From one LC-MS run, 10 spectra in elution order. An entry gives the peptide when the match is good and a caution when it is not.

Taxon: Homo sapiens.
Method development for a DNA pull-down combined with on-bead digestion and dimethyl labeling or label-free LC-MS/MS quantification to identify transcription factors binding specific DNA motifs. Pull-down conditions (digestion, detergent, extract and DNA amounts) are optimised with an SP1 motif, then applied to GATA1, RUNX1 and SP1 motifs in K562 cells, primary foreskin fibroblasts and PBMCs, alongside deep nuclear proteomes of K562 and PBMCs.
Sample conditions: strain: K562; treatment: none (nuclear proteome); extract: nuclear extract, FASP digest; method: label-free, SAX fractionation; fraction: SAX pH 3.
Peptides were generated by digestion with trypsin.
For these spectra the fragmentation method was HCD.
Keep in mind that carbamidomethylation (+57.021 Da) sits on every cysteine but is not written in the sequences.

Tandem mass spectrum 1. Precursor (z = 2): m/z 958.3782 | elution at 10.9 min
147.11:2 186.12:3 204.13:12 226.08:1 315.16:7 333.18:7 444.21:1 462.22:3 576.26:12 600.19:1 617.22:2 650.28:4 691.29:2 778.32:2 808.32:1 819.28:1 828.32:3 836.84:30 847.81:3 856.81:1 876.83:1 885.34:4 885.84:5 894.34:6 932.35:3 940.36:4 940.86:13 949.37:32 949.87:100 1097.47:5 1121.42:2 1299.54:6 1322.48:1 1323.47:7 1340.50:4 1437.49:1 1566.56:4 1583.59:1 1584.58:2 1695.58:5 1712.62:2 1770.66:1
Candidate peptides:
1. QN[Deamidated]GSNDSDRYSDNEEGK (0.99)
Mods: deamidation on N2
Calculated monoisotopic mass: 1914.7464 Da
Error: -2.4 ppm
From protein: Lamina-associated polypeptide 2, isoform alpha (TMPO, P42166)
Protein's organism: Homo sapiens
Peak annotations: 147.11 = y1; 186.12 = y2-18; 204.13 = y2; 226.08 = b2-18; 315.16 = y3-18; 333.18 = y3; 444.21 = y4-18; 462.22 = y4; 576.26 = y5; 600.19 = b6-17; 617.22 = b6; 650.28 = y11^2+; 691.29 = y6; 778.32 = y7; 808.32 = y14^2+; 819.28 = b8; 828.32 = y15-17^2+; 836.84 = y15^2+; 847.81 = b15-18^2+; 856.81 = b15^2+; 885.84 = y16-17^2+; 894.34 = y16^2+; 949.37 = precursor-18^2+; 949.87 = precursor-17^2+; 1097.47 = y9; 1121.42 = b10-17; 1299.54 = y11; 1322.48 = b12-18; 1323.47 = b12-17; 1340.50 = b12; 1437.49 = b13-17; 1566.56 = b14-17; 1583.59 = b14; 1584.58 = b14 iso1; 1695.58 = b15-17; 1712.62 = b15; 1770.66 = y16-17

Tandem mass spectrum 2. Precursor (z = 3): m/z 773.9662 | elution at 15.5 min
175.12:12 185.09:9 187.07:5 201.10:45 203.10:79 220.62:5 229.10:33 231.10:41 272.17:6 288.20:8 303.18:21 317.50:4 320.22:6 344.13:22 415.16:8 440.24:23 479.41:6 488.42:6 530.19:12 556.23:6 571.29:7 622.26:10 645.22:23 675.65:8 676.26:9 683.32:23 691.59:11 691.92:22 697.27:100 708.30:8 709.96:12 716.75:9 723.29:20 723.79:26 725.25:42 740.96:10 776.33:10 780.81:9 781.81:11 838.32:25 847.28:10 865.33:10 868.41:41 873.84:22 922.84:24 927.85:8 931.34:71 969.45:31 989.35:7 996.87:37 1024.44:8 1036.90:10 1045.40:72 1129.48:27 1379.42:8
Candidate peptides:
1. TEPMDADDSN[Deamidated]NCTGQNEHQR (0.80)
2. TEPMDADDSNN[Deamidated]CTGQNEHQR (0.20)
Positional isomers that this scan does not fully resolve.
From protein: Mediator of RNA polymerase II transcription subunit 7 (MED7, O43513)
Protein's organism: Homo sapiens
Peak annotations under the best match: 175.12 = y1; 187.07 = DA internal; 201.10 = PM-28 internal; 203.10 = a2; 220.62 = y3^2+; 229.10 = PM internal; 231.10 = b2; 303.18 = y2; 344.13 = PMD internal; 415.16 = PMDA internal; 440.24 = y3; 530.19 = PMDAD internal; 556.23 = y9-18^2+; 622.26 = y10^2+; 645.22 = PMDADD internal; 683.32 = y5; 697.27 = y18^3+; 723.29 = y12^2+; 723.79 = y12^2+ iso1; 780.81 = y13^2+; 838.32 = y14^2+; 865.33 = y15-17^2+; 868.41 = y7; 873.84 = y15^2+; 922.84 = y16-17^2+; 931.34 = y16^2+; 969.45 = y8; 996.87 = y17^2+; 1045.40 = y18^2+; 1129.48 = y9

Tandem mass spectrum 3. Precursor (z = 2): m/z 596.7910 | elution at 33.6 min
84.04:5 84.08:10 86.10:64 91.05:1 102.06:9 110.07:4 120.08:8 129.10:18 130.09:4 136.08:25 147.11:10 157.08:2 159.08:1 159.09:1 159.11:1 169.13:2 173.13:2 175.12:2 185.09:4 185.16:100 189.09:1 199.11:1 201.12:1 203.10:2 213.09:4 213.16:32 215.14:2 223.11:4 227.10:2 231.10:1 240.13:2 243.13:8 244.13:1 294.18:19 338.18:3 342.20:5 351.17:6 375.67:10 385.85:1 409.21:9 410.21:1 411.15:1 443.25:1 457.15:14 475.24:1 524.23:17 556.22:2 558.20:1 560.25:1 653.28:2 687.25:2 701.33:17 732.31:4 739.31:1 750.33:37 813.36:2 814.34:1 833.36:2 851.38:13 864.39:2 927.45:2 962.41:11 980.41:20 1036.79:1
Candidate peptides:
1. VIETPEN[Deamidated]DFK (0.99)
Mods: deamidation on N7
Calculated monoisotopic mass: 1191.5659 Da
Error: +1.3 ppm
From protein: Nuclear speckle splicing regulatory protein 1 (NSRP1, Q9H0G5)
Protein's organism: Homo sapiens
Peak annotations: 84.04 = imm. E-18; 84.08 = imm. K-17; 86.10 = imm. L/I; 102.06 = imm. E; 120.08 = imm. F; 129.10 = y1-18; 130.09 = y1-17; 147.11 = y1; 185.16 = a2; 199.11 = TP internal; 203.10 = ET-28 internal; 213.09 = ET-18 internal; 213.16 = b2; 215.14 = IE-28 internal; 227.10 = PE internal; 231.10 = ET internal; 243.13 = IE internal; 294.18 = y2; 342.20 = b3; 375.67 = y6^2+; 409.21 = y3; 443.25 = b4; 457.15 = PEN[Deamidated]D internal; 524.23 = y4; 653.28 = y5; 732.31 = y6-18; 750.33 = y6; 851.38 = y7; 962.41 = y8-18; 980.41 = y8
Further peaks fit a co-eluting peptide: KEPVDEDLYPEHYR/3 at m/z 597.29, with 175.12 = y1; 338.18 = y2; 475.24 = y3; 701.33 = y5; 813.36 = b7; 864.39 = y6

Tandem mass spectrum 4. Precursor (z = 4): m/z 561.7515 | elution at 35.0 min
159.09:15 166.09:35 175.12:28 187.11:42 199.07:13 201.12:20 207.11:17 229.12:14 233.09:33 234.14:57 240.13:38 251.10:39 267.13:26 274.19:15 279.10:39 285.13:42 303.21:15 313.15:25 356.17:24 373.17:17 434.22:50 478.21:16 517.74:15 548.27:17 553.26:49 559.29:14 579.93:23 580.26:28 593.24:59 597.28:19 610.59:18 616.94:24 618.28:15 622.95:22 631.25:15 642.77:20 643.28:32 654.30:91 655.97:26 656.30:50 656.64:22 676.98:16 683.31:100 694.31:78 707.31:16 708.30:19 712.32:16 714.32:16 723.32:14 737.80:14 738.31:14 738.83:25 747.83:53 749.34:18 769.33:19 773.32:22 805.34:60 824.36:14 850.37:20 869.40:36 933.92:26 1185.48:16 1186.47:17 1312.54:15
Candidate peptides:
1. YDVEKDEPVRDEN[Deamidated]GYCVR (0.99)
Mods: deamidation on N13
Calculated monoisotopic mass: 2242.9801 Da
Error: -1.4 ppm
From protein: Long-chain fatty acid transport protein 2 (SLC27A2, O14975)
Protein's organism: Homo sapiens
Peak annotations: 175.12 = y1; 201.12 = VE-28 internal; 229.12 = VE internal; 251.10 = a2; 274.19 = y2; 279.10 = b2; 373.17 = EKD internal; 434.22 = y3; 579.93 = y14^3+; 580.26 = y14^3+ iso1; 597.28 = y4; 622.95 = y15^3+; 654.30 = y5; 655.97 = y16^3+; 656.30 = y16^3+ iso1; 683.31 = y11^2+; 694.31 = y17^3+; 712.32 = PVRDEN[Deamidated] internal; 738.83 = y12-18^2+; 747.83 = y12^2+; 769.33 = y6; 805.34 = y13^2+; 824.36 = b14^2+; 869.40 = y14^2+; 933.92 = y15^2+

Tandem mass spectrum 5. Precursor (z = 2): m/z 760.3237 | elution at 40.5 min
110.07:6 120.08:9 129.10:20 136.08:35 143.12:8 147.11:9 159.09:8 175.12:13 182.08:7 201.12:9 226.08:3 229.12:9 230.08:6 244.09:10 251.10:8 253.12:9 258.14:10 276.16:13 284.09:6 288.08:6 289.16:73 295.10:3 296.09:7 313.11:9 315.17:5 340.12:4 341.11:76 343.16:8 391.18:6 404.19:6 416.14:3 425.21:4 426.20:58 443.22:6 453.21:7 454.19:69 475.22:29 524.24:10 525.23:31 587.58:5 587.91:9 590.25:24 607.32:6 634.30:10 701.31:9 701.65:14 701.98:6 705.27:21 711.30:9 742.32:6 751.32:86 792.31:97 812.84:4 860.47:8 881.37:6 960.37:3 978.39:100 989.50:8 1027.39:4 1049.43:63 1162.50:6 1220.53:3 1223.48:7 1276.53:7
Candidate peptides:
1. QN[Deamidated]GGLAWSDDADGGR (0.99)
Mods: deamidation on N2
Calculated monoisotopic mass: 1518.6335 Da
Error: -0.4 ppm
From protein: AT-rich interactive domain-containing protein 3B (ARID3B, Q8IVW6)
Protein's organism: Homo sapiens
Peak annotations: 159.09 = imm. W; 175.12 = y1; 226.08 = b2-18; 230.08 = N[Deamidated]GG internal; 244.09 = b2; 284.09 = b3-17; 289.16 = y3; 341.11 = b4-17; 343.16 = N[Deamidated]GGL internal; 404.19 = y4; 453.21 = b5-18; 454.19 = b5-17; 475.22 = y5; 524.24 = b6-18; 525.23 = b6-17; 590.25 = y6; 705.27 = y7; 711.30 = b7-17; 751.32 = precursor-18^2+; 792.31 = y8; 960.37 = y9-18; 978.39 = y9; 1049.43 = y10; 1162.50 = y11

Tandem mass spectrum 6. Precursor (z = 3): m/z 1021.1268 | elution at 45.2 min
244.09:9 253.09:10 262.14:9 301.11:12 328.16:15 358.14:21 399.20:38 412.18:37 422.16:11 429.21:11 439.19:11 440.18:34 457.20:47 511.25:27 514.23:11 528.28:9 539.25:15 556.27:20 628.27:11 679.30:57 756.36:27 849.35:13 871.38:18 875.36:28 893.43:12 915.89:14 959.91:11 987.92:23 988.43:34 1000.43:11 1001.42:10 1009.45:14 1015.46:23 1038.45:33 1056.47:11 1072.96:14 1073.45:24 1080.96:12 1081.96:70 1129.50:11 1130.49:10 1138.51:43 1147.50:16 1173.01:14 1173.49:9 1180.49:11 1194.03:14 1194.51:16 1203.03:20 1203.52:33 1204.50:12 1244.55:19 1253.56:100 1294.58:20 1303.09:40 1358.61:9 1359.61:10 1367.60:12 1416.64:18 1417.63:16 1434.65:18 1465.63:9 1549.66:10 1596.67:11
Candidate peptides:
1. VGGNEVTELSTGSSGHDSSLFEDKNDHDK (0.99)
Mods: none
Calculated monoisotopic mass: 3060.3544 Da
Error: +1.3 ppm
From protein: Bromodomain-containing protein 7 (BRD7, Q9NPI1)
Protein's organism: Homo sapiens
Peak annotations: 244.09 = NE internal; 253.09 = HD internal; 262.14 = y2; 301.11 = GNE internal; 328.16 = b4; 358.14 = GGNE internal; 399.20 = y3; 429.21 = a5; 439.19 = b5-18; 440.18 = b5-17; 457.20 = b5; 514.23 = y4; 528.28 = a6; 539.25 = b6-17; 556.27 = b6; 628.27 = y5; 756.36 = y6; 849.35 = b18-17^2+; 871.38 = y7; 915.89 = y16^2+; 987.92 = y18^2+; 988.43 = y18^2+ iso1; 1000.43 = y8; 1015.46 = precursor-17^3+; 1038.45 = y19^2+; 1072.96 = y20-18^2+; 1073.45 = y20-17^2+; 1081.96 = y20^2+; 1129.50 = y9-18; 1130.49 = y9-17; 1138.51 = y21^2+; 1147.50 = y9; 1194.03 = y22-18^2+; 1194.51 = y22-17^2+; 1203.03 = y22^2+; 1203.52 = y22^2+ iso1; 1244.55 = y23-18^2+; 1253.56 = y23^2+; 1294.58 = y24-17^2+; 1303.09 = y24^2+; 1358.61 = b15-17; 1359.61 = b15-17 iso1; 1367.60 = y25^2+; 1416.64 = y12-18; 1417.63 = y12-17; 1434.65 = y12; 1549.66 = y13

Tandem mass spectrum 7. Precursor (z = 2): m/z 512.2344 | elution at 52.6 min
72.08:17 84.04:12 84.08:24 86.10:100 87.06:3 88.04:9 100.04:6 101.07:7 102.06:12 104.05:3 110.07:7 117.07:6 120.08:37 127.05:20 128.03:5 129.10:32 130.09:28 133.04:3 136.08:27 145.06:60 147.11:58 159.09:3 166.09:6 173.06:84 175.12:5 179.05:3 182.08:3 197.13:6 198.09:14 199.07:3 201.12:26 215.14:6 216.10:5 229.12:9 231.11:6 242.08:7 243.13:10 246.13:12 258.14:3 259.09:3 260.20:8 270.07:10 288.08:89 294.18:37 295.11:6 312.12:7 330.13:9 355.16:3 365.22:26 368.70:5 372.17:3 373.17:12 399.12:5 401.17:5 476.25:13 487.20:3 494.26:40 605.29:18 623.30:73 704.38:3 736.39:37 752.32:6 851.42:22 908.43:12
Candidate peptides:
1. N[Deamidated]GDLEEAFK (0.99)
Mods: deamidation on N1
Calculated monoisotopic mass: 1022.4557 Da
Error: -1.4 ppm
From protein: DNA excision repair protein ERCC-6-like (ERCC6L, Q2NKX8)
Protein's organism: Homo sapiens
Peak annotations: 84.04 = imm. E-18; 84.08 = imm. K-17; 86.10 = imm. L/I; 88.04 = a1; 102.06 = imm. E; 120.08 = imm. F; 129.10 = y1-18; 130.09 = y1-17; 145.06 = a2; 147.11 = y1; 173.06 = b2; 201.12 = DL-28 internal; 215.14 = LE-28 internal; 229.12 = DL internal; 243.13 = LE internal; 259.09 = EE internal; 270.07 = b3-18; 288.08 = b3; 294.18 = y2; 312.12 = EEA-18 internal; 330.13 = EEA internal; 365.22 = y3; 368.70 = y6^2+; 372.17 = LEE internal; 373.17 = a4; 401.17 = b4; 476.25 = y4-18; 487.20 = DLEE internal; 494.26 = y4; 605.29 = y5-18; 623.30 = y5; 736.39 = y6; 851.42 = y7; 908.43 = y8

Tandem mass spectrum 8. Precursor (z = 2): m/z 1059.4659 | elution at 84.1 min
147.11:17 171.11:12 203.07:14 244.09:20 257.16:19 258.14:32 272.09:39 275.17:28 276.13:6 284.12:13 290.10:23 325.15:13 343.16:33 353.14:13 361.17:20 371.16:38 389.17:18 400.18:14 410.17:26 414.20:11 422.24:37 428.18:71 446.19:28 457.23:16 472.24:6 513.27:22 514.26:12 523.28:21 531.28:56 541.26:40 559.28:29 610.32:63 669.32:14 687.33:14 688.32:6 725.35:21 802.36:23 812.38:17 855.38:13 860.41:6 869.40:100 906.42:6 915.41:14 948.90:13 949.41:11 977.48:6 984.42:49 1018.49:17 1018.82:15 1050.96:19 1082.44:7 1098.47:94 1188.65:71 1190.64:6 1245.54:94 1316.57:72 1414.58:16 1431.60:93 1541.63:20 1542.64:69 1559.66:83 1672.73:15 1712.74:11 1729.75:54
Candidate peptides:
1. SN[Deamidated]SVGIQDAFNDGSDSTFQK (0.99)
Mods: deamidation on N2
Calculated monoisotopic mass: 2116.9185 Da
Error: -0.6 ppm
From protein: AT-rich interactive domain-containing protein 1A (ARID1A, O14497)
Protein's organism: Homo sapiens
Peak annotations: 147.11 = y1; 171.11 = GI internal; 203.07 = b2; 244.09 = QD internal; 257.16 = y2-18; 258.14 = y2-17; 272.09 = b3-18; 275.17 = y2; 276.13 = FQ internal; 290.10 = b3; 361.17 = a4; 371.16 = b4-18; 389.17 = b4; 414.20 = GIQD internal; 422.24 = y3; 428.18 = b5-18; 446.19 = b5; 523.28 = y4; 531.28 = a6; 541.26 = b6-18; 559.28 = b6; 610.32 = y5; 669.32 = b7-18; 687.33 = b7; 725.35 = y6; 802.36 = b8; 812.38 = y7; 855.38 = b9-18; 869.40 = y8; 984.42 = y9; 1098.47 = y10; 1245.54 = y11; 1316.57 = y12; 1414.58 = y13-17; 1431.60 = y13; 1542.64 = y14-17; 1559.66 = y14; 1672.73 = y15; 1712.74 = y16-17; 1729.75 = y16

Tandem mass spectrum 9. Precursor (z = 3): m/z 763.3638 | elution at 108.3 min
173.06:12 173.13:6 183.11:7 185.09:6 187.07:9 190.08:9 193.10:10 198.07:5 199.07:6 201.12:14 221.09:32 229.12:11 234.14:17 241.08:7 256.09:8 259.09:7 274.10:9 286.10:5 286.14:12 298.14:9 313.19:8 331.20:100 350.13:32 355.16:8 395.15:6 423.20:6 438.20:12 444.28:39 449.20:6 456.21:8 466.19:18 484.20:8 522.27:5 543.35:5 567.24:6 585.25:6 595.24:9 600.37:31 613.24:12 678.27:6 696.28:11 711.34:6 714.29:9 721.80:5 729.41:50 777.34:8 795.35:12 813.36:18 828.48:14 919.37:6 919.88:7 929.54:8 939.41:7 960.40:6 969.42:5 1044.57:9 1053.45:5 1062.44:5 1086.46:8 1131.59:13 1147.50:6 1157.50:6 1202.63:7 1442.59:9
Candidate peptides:
1. EEGPAETVGSEASDTVEGVLPSK (0.99)
Mods: none
Calculated monoisotopic mass: 2287.0703 Da
Error: -0.3 ppm
From protein: Death-inducer obliterator 1 (DIDO1, Q9BTC0)
Protein's organism: Homo sapiens
Peak annotations: 173.13 = TV-28 internal; 183.11 = TV-18 internal; 185.09 = PS internal; 187.07 = EG internal; 201.12 = TV internal; 229.12 = VE internal; 234.14 = y2; 241.08 = b2-18; 256.09 = GSE-18 internal; 259.09 = b2; 274.10 = GSE internal; 286.14 = VEG internal; 298.14 = PAE internal; 313.19 = y3-18; 331.20 = y3; 355.16 = EGPA internal; 395.15 = b4-18; 444.28 = y4; 456.21 = a5; 466.19 = b5-18; 484.20 = b5; 543.35 = y5; 585.25 = a6; 595.24 = b6-18; 600.37 = y6; 613.24 = b6; 696.28 = b7-18; 714.29 = b7; 729.41 = y7; 795.35 = b8-18; 813.36 = b8; 828.48 = y8; 929.54 = y9; 939.41 = b10-18; 1044.57 = y10; 1086.46 = b11; 1131.59 = y11; 1157.50 = b12; 1202.63 = y12; 1442.59 = b15-18

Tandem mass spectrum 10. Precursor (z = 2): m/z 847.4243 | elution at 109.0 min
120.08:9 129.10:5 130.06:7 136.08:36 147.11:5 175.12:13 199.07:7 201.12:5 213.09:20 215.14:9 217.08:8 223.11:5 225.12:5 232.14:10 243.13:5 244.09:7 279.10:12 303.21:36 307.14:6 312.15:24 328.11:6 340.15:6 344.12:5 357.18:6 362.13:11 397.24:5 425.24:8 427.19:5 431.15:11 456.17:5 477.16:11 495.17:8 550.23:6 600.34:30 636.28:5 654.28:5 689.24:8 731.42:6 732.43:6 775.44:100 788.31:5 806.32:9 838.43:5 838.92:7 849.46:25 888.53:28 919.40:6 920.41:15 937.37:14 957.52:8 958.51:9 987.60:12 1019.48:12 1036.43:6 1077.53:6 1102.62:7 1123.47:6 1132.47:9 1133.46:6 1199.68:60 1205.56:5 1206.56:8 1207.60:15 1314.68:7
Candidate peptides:
1. ESYDPDVIPLFDKR (0.99)
Mods: none
Calculated monoisotopic mass: 1692.8359 Da
Error: -1.1 ppm
From protein: Biorientation of chromosomes in cell division protein 1-like 1 (BOD1L1, Q8NFC6)
Protein's organism: Homo sapiens
Peak annotations: 120.08 = imm. F; 136.08 = imm. Y; 175.12 = y1; 199.07 = b2-18; 213.09 = DP internal; 217.08 = b2; 279.10 = YD internal; 303.21 = y2; 312.15 = PDV internal; 328.11 = DPD internal; 362.13 = b3-18; 425.24 = PDVI internal; 477.16 = b4-18; 495.17 = b4; 600.34 = y10^2+; 689.24 = b6-18; 775.44 = y6; 788.31 = b7-18; 806.32 = b7; 888.53 = y7; 919.40 = b8; 987.60 = y8; 1102.62 = y9; 1199.68 = y10